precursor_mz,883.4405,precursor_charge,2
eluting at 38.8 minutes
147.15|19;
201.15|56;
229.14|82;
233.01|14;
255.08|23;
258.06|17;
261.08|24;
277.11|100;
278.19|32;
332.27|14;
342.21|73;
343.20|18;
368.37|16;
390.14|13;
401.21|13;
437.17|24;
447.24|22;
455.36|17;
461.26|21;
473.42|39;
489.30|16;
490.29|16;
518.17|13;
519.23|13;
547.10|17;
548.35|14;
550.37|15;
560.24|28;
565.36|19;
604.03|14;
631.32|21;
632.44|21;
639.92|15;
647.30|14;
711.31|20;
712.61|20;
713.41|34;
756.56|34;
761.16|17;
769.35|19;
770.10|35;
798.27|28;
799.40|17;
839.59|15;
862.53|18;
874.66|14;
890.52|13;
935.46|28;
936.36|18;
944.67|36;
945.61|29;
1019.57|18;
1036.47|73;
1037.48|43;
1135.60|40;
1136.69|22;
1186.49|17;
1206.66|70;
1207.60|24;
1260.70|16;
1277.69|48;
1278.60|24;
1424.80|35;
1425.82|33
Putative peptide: DIIFAAVTHSSYANEK [0.99]
Molecular formula: C79H120N20O26 | Calculated mass: 1764.8683 Da | Error: -1.0 ppm | Bond coverage: 12 of 15 | Protein match: Ribonuclease 3 (rnc, B8I7R0) | Position in protein: 25-40 | Precursor neutral mass: 1764.866 Da
Peak annotations:
ion	m/z
y1	147.15
a2	201.15
b2	229.14
b3	342.21
y3	390.14
y4	461.26
b4	489.30
b5	560.24
y11^2	604.03
b6	631.32
y6	711.31
y14^2	769.35
y7	798.27
y7 isotope	799.40
precursor-18^2	874.66
y8	935.46
y8 isotope	936.36
y9	1036.47
y9 isotope	1037.48
y10	1135.60
y10 isotope	1136.69
y11	1206.66
y11 isotope	1207.60
y12	1277.69
y12 isotope	1278.60
y13	1424.80
y13 isotope	1425.82

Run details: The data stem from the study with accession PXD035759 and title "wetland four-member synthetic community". The sample: organism: Ruminiclostridium cellulolyticum + Desulfovibrio vulgaris + Methanospirillum hungatei + Methanosaeta concilii; strain: H10 + Hildenborough + JF-1 + GP6; material: cells (quad-culture cell pellet); medium: modified VM medium with 10 g/L cellulose. Digestion enzyme: trypsin. Spectra were recorded on LTQ Orbitrap Elite using HCD fragmentation. The fragment scans are low resolution (about ±0.5 m/z).